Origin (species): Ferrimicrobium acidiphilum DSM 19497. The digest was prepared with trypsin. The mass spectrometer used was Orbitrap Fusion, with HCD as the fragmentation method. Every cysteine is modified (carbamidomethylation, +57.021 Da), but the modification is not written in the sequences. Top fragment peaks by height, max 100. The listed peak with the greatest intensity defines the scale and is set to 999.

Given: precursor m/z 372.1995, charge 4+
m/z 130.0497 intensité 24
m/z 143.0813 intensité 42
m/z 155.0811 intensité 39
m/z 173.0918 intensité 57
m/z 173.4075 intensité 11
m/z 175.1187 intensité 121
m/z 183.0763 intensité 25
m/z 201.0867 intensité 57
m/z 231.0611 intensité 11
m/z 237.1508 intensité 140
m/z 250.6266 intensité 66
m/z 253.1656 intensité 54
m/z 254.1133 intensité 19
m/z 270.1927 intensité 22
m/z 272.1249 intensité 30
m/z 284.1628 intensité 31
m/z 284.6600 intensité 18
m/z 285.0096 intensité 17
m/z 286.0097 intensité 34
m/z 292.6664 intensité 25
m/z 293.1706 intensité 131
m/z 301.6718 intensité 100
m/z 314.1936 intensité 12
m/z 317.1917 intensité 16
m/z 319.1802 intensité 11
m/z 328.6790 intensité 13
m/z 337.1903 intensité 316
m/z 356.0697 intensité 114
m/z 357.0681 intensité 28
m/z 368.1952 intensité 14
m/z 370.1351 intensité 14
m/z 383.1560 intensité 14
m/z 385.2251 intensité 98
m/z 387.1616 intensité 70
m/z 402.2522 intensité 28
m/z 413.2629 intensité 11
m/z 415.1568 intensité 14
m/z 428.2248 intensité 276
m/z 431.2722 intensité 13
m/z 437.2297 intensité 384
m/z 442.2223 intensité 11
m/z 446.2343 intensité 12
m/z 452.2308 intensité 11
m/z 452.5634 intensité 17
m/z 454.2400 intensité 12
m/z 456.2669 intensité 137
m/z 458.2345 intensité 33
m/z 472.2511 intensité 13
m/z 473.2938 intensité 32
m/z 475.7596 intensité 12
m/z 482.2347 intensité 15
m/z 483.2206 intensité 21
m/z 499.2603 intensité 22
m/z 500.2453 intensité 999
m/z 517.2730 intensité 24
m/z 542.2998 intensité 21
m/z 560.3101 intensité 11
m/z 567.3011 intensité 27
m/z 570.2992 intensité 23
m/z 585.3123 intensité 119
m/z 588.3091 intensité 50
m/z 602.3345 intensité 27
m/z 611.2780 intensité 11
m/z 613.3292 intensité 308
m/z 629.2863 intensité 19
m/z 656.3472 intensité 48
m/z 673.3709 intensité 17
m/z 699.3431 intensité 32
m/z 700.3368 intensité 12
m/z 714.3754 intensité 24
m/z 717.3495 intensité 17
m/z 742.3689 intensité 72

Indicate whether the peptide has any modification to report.
No.

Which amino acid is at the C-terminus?
Arginine [R].

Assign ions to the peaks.
ion	m/z
y1 +R	175.1187
y3 +AR	402.2522
y4 +A	473.2938
y4++	237.1508
y5 +E	602.3345
y5++	301.6718
y6 +A	673.3709
y6++	337.1903
y8++ +EA	437.2297
y12+++	458.2345
b2 +IR	270.1927
b4 +DD	500.2453
b4++	250.6266
b5 +L	613.3292
b6 +E	742.3689
y2-NH3	314.1936
y4-NH3	456.2669
y5-NH3	585.3123
y5-H2O++	292.6664
y6-NH3++	328.6790
y8-H2O++	428.2248
b2-NH3	253.1656
b3-NH3	368.1952
b4-H2O	482.2347
b4-NH3	483.2206
a4	472.2511
a6	714.3754
int. AA	143.0813
int. EA-CO	173.0918
int. EA-H2O	183.0763
int. EA	201.0867
int. DD	231.0611
int. EAA-H2O	254.1133
int. EAA	272.1249
int. RDD	387.1616

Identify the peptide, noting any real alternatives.
IRDDLEAAEAARR - 99%